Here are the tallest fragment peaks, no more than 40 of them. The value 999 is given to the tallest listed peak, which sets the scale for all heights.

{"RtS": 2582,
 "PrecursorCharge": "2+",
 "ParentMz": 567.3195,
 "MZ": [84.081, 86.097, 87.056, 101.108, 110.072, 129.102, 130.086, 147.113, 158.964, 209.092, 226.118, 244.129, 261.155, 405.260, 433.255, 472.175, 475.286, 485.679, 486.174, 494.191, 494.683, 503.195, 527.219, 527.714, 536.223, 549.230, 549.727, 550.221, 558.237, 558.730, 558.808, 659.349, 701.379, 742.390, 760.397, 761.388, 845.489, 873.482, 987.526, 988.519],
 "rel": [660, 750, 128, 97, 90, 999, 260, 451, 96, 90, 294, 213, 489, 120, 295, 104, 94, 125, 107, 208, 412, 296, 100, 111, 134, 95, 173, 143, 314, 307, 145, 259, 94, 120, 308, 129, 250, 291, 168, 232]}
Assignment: RYIPETLNK 99%
Modified residues: none | Precursor mass error: +0.3 ppm | Matched intensity: 63% | Protein match: Tyrosine-protein kinase JAK1 (JAK1, P23458) | Residues the ladder does not order: R1-I3, P4-E5
Fragment matches: Imm-K-17 at 84.08 | Imm-L/I at 86.10 | Imm-N at 87.06 | Imm-K at 101.11 | y1-18 at 129.10 | y1-17 at 130.09 | y1 at 147.11 | y2-17 at 244.13 | y2 at 261.16 | a3 at 405.26 | b3 at 433.26 | y4 at 475.29 | parent-17(2+) at 558.81 | b5 at 659.35 | y6 at 701.38 | b6-18 at 742.39 | b6 at 760.40 | a7 at 845.49 | b7 at 873.48 | b8 at 987.53

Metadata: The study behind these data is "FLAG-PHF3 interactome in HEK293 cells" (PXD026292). Biological source: Homo sapiens. Conditions of this sample: strain: HEK293T; material: cells (anti-FLAG immunoprecipitate); time: 48 h after transfection. Enzyme: trypsin. Spectra were acquired by HCD fragmentation; the instrument was Q Exactive.